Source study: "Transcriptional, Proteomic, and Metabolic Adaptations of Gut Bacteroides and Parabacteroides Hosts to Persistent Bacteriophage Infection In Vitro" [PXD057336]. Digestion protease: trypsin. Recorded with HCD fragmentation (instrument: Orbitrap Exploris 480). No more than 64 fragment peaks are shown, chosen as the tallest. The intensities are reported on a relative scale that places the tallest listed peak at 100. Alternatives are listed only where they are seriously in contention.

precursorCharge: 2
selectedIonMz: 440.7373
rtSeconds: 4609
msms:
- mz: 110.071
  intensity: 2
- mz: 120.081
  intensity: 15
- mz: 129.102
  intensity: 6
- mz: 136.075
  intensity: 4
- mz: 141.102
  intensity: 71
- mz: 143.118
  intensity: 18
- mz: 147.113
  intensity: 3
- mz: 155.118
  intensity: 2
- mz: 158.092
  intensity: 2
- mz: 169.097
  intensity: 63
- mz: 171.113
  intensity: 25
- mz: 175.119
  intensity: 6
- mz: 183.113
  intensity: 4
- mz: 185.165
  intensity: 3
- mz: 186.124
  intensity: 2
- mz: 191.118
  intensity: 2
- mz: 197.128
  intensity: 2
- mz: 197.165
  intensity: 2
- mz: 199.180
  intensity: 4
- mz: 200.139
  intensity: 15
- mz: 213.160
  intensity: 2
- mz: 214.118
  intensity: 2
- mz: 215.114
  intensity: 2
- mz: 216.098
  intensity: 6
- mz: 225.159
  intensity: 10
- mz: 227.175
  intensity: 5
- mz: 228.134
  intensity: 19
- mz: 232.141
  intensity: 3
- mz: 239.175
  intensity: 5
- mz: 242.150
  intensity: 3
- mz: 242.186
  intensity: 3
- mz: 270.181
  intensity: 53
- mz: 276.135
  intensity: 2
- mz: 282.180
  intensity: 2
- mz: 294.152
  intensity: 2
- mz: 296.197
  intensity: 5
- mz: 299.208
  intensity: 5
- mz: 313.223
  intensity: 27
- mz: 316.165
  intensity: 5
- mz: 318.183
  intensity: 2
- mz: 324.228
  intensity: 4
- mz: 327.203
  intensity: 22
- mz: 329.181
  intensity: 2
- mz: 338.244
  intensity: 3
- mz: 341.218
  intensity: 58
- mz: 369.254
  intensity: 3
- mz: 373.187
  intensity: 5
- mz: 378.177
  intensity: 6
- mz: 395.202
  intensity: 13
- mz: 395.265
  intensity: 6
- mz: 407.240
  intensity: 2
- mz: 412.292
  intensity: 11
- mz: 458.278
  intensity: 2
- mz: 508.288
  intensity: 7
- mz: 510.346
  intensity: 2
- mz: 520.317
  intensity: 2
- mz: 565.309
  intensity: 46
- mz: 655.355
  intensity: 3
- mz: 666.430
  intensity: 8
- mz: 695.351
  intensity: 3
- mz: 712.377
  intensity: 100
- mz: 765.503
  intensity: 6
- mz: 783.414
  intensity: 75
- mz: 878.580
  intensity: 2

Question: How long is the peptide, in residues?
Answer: It has 8 residues.

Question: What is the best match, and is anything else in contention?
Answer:
1. PAFGIYGR (confidence 0.99)

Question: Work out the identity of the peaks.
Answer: 120.08 -> imm F, 136.08 -> imm Y, 141.10 -> a2, 143.12 -> internal GI-28, 158.09 -> y1-17, 169.10 -> b2, 171.11 -> internal GI, 175.12 -> y1, 215.11 -> y2-17, 232.14 -> y2, 276.14 -> internal AFG, 316.17 -> b3, 318.18 -> internal FGI, 373.19 -> b4, 378.18 -> y3-17, 395.20 -> y3, 508.29 -> y4, 565.31 -> y5, 695.35 -> y6-17, 712.38 -> y6, 783.41 -> y7

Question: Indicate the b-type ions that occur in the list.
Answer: b2, b3 and b4.